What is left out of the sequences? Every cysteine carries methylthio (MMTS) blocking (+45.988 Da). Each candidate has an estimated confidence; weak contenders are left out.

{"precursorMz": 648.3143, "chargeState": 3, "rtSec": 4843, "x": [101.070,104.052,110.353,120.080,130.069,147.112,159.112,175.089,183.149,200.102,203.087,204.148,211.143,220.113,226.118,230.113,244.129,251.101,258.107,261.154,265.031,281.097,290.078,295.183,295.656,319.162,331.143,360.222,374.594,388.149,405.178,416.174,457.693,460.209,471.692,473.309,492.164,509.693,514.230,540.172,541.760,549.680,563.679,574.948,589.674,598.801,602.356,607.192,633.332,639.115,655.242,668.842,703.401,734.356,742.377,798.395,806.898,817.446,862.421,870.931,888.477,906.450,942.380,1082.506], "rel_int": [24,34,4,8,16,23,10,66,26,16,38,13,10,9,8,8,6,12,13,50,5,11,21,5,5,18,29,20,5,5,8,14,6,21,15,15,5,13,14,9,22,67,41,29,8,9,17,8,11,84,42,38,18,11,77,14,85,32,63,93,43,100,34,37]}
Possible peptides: no confident match

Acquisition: The protease here was trypsin. The instrument in this experiment was LTQ Orbitrap Elite.